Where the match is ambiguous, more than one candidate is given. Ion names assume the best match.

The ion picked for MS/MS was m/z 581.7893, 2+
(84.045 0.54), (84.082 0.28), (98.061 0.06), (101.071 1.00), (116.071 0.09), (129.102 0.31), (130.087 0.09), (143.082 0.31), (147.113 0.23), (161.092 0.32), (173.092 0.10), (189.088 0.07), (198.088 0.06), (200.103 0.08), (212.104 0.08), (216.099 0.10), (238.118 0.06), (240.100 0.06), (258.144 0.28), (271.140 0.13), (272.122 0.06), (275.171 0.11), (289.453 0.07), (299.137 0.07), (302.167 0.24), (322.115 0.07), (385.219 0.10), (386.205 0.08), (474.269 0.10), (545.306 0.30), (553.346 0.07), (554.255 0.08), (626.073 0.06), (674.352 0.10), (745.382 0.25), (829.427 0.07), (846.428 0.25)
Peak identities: 101.071 Imm-Q; 84.045 Imm-Q-NH3; 161.092 a2; 129.102 y1-H2O; 545.306 y5; 258.144 y2-NH3; 84.082 Imm-K-NH3; 846.428 y8; 745.382 y7; 147.113 y1; 271.140 internal AAQ; 275.171 y2; 674.352 y6; 385.219 y3-H2O; 474.269 y4; 130.087 y1-NH3; 386.205 y3-NH3; 189.088 b2; 299.137 b3-H2O
Sequences that fit:
* TSQTAQ[+0.9840]AAQQK 0.99
Formula: C46H79N15O20
Calculated monoisotopic mass: 1161.5626 Da
Mass error: +1.3 ppm
Share of listed intensity explained: 73%
Cleavages seen: 8 of 10
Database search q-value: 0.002
Neutral mass: 1161.564 Da

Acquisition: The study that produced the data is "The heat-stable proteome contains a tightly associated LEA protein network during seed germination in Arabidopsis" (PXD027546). Species: Arabidopsis thaliana. Experimental condition: strain: Col-0; genotype: wild type; extract: heat-stable protein fraction. Proteins were proteolysed with trypsin. Fragment spectra were generated by HCD and measured on Q Exactive HF.